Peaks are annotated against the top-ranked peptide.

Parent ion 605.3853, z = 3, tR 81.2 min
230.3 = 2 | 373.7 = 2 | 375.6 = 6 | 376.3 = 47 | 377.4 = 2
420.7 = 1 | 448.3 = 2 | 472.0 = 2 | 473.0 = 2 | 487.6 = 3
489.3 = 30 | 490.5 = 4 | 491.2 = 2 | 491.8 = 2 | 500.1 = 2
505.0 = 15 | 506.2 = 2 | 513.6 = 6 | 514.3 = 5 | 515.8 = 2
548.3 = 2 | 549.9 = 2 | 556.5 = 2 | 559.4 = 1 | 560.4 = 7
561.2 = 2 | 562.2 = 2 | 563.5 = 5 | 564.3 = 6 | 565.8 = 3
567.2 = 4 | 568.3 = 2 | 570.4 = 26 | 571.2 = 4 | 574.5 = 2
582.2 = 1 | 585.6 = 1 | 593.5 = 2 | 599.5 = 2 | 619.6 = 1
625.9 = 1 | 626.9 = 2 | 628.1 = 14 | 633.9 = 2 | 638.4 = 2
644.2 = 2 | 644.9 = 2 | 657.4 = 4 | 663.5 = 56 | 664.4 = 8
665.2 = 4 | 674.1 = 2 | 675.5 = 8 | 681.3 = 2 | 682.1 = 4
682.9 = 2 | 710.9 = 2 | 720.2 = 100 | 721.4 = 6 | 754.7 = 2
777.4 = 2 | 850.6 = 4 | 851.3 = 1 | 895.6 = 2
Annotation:
376.3 y1
489.3 y2
560.4 y3
675.5 y4
570.4 b8²⁺
628.1 b9²⁺
663.5 b10²⁺
720.2 b11²⁺
657.4 y4-H2O
505.0 b7-H2O²⁺
377.4 y1 M+1
490.5 y2 M+1
561.2 y3 M+1
Rank 1: (tmt)-LLEIQSLLDAIK(tmt) (confidence 0.90)
Modifications: a TMT 6/10/11-plex tag on the N-terminus and a TMT 6/10/11-plex tag on K12
Molecular formula: C78[13C]8H150N16[15N]2O23
Precursor mass error: +0.6 ppm
Bond coverage: 4 of 11
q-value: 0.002
Protein match: MORF4 family associated protein 1 like 2 (MRFAP1L2, B2RBV5)
Organism: Homo sapiens
Precursor neutral mass: 1813.134 Da
Order taken from the database: L1-L8

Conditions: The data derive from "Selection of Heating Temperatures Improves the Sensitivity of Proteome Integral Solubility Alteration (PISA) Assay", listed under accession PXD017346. Sample: Homo sapiens. Conditions of this sample: material: cell line lysate. The sample was digested using trypsin. The mass spectrometer used was Orbitrap Fusion, with CID as the fragmentation method. The fragment scans are low resolution (about ±0.5 m/z).